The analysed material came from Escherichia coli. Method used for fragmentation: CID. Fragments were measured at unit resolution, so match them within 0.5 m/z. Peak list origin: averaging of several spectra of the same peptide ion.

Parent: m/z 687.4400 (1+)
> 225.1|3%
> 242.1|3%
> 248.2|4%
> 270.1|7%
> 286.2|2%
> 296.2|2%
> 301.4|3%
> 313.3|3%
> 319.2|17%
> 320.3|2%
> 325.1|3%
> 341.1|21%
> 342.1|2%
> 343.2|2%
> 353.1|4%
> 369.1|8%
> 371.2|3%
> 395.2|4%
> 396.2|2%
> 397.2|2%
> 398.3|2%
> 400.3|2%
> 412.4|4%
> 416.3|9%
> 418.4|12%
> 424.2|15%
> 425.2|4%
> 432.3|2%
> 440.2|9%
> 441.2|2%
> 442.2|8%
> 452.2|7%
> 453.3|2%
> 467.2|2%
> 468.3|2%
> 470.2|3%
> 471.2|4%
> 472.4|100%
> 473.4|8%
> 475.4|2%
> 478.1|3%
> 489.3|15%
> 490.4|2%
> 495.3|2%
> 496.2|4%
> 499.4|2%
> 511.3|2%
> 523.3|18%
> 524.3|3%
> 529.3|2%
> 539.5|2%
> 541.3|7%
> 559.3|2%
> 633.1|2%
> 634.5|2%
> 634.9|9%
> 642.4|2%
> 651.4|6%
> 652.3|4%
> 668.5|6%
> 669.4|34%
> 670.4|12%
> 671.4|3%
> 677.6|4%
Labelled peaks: 319.2 -> y3, 341.1 -> a4, 418.4 -> y4, 440.2 -> b5, 441.2 -> b5 isotope, 472.4 -> y5-NH3, 473.4 -> y5-NH3 isotope, 489.3 -> y5, 490.4 -> y5 isotope, 523.3 -> b6-H2O, 524.3 -> b6-H2O isotope, 669.4 -> p-H2O
Proposed peptide: VVAVATK
Posterior probability: 99%
Explained intensity: 55%
Bond coverage: 4 of 6
Order taken from the database: T6-K7